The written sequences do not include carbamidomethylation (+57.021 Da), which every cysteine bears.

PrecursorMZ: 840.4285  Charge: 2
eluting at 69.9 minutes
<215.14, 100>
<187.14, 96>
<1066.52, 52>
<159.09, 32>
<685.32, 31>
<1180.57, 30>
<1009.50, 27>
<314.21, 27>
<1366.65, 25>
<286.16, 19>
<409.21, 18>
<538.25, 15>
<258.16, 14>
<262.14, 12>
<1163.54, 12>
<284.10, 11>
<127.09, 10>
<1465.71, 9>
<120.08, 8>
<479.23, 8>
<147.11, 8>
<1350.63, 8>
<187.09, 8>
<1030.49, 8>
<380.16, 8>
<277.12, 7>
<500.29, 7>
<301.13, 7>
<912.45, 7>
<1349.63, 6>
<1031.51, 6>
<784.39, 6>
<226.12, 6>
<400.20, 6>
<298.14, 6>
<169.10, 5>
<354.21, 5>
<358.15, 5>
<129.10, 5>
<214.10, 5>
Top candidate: TIVWNGPAGVFEFDK, high, 99%
Mods: none
Chemical formula: C80H114N18O22
Error: +4.1 ppm
Share of listed intensity explained: 87%
Cleavages seen: 12 of 14
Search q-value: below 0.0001
Order not fixed by the main ion series: T1-I2, A8-G9
Peak identities: 120.08 (imm. F), 129.10 (y1-H2O), 147.11 (y1), 159.09 (imm. W), 169.10 (internal-PA), 187.14 (a2), 215.14 (b2), 226.12 (internal-GPA), 258.16 (internal-VW-CO), 262.14 (y2), 277.12 (internal-FE), 286.16 (internal-VW), 301.13 (internal-WN), 314.21 (b3), 358.15 (internal-WNG), 400.20 (internal-VWN), 409.21 (y3), 500.29 (b4), 538.25 (y4), 685.32 (y5), 784.39 (y6), 912.45 (y8), 1009.50 (y9), 1066.52 (y10), 1163.54 (y11-NH3), 1180.57 (y11), 1366.65 (y12), 1465.71 (y13)

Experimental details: The proteins were cleaved with trypsin. Precursor fragmentation: HCD.